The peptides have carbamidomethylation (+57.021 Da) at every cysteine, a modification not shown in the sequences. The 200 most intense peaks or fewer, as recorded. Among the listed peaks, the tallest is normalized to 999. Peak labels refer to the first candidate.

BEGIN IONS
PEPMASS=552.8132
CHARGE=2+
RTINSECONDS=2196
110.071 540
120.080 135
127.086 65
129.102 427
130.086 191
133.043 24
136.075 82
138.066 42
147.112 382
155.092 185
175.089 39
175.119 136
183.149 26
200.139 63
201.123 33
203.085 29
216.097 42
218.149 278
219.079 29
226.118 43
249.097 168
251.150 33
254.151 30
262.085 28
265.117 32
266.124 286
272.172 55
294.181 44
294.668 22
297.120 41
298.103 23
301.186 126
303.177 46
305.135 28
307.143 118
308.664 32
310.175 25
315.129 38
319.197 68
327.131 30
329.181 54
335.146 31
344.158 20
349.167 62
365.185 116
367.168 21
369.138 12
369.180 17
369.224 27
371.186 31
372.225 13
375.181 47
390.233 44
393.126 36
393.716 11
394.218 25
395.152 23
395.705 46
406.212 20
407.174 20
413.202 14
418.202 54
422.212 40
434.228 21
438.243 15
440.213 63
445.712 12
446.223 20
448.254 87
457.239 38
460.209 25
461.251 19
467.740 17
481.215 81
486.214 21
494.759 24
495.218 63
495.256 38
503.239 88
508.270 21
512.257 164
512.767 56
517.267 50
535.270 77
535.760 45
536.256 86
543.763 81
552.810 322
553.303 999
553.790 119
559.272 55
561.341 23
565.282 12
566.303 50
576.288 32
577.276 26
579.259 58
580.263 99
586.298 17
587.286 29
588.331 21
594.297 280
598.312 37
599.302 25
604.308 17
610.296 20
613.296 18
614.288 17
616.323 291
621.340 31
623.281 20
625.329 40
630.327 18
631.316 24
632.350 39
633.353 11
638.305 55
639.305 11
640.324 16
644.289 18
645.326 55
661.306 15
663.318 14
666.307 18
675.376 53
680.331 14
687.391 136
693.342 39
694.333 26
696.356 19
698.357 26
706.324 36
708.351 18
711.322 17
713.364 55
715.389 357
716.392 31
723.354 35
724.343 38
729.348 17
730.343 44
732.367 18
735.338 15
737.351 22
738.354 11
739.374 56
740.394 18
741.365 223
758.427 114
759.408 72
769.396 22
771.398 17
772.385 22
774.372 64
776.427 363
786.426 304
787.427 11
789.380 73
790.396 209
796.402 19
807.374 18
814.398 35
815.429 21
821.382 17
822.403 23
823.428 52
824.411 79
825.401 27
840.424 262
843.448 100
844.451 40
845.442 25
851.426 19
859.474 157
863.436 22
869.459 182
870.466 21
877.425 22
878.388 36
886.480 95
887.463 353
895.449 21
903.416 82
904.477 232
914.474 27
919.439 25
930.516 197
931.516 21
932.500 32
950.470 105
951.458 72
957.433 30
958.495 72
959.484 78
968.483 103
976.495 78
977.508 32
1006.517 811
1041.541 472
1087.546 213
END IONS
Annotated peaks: 147.11 y1, 218.15 y2, 319.20 y3, 390.23 y4, 503.24 b4, 616.32 b5, 308.66 b5^2, 715.39 b6, 786.43 b7, 393.72 b7^2, 887.46 b8, 129.10 y1-H2O, 130.09 y1-NH3, 200.14 y2-H2O, 201.12 y2-NH3, 301.19 y3-H2O, 372.23 y4-H2O, 486.21 b4-NH3, 598.31 b5-H2O, 599.30 b5-NH3, 698.36 b6-NH3, 769.40 b7-NH3, 869.46 b8-H2O, 687.39 a6, 758.43 a7, 859.47 a8, 552.81 prec^2, 329.18 int NTL, 716.39 b6 M+1, 787.43 b7 M+1, 870.47 b8-H2O M+1
Rank 1: RMNTLVATAK, probability 99%
Mods: none
Formula: C46H85N15O14S
Calculated monoisotopic mass: 1103.6121 Da
Share of listed intensity explained: 26%
Bonds covered: 6 of 9
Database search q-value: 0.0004
Observed mass: 1103.612 Da
Residues the ladder does not order: R1-T4
Likely also present: HQTNLFM[+15.9949]AK [z=2] - 266.12 b2, 365.19 y3, 367.17 b3, 481.22 b4, 594.30 b5, 739.37 y6, 741.37 b6, 840.42 y7, 968.48 y8

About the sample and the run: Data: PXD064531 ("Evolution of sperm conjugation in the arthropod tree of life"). Spermatostyles microdissected from seminal vesicles, sperm removed, solubilised in Laemmli buffer, separated by SDS-PAGE into 4 slices, in-gel trypsin digestion; nanoLC C18 90 min gradient on Orbitrap Fusion Lumos, data-dependent top-20 CID MS/MS. The sample: organism: Cuerna striata; material: spermatostyles (pooled from several males); extract: SDS-PAGE gel slice, in-gel tryptic digest; fraction: gel slice 3. The protease used was trypsin. Instrument | Orbitrap Fusion Lumos.